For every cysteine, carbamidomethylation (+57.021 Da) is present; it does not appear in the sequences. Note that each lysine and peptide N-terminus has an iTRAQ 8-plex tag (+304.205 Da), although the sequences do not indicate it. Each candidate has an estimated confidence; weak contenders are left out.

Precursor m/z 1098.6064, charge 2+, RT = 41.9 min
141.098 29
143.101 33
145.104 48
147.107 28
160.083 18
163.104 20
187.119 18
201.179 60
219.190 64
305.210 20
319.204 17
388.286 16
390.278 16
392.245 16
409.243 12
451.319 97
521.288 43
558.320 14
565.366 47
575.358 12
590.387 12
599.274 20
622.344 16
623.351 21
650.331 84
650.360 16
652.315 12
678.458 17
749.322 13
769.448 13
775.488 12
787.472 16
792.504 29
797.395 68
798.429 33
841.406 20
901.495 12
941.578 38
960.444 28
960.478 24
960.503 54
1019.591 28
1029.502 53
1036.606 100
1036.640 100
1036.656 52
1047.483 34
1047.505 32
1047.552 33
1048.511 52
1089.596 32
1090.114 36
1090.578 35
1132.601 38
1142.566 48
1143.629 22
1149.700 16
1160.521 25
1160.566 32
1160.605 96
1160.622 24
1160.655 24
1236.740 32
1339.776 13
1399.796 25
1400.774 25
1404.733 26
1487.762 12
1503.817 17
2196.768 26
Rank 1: SEEFYSLPFNLNK (firm)
Modifications: only the fixed ones
Precursor mass error: +11.8 ppm
Share of listed intensity explained: 36%
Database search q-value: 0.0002
Neutral mass: 2195.198 Da
Ions assigned:
m/z 392.245: b1
m/z 451.319: y1
m/z 521.288: b2
m/z 565.366: y2
m/z 575.358: y7(2+)
m/z 622.344: a3
m/z 650.331: b3
m/z 678.458: y3
m/z 797.395: b4
m/z 960.478: b5
m/z 1019.591: y6-NH3
m/z 1029.502: b6-H2O
m/z 1036.606: y6
m/z 1047.483: b6
m/z 1089.596: p-H2O(2+)
m/z 1142.566: b7-H2O
m/z 1149.700: y7
m/z 1160.566: b7
m/z 1236.740: y8
m/z 1399.796: y9

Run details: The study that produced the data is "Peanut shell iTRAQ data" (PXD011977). organism=Arachis hypogaea. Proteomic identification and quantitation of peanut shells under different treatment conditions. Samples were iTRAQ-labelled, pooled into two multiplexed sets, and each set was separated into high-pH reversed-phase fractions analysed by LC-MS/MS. Sample conditions: run type: fraction series; material: shell; extract: high-pH reversed-phase peptide fraction; itraq channels: mixed treatment conditions. Digest: trypsin. What were the spectra measured on? TripleTOF 5600.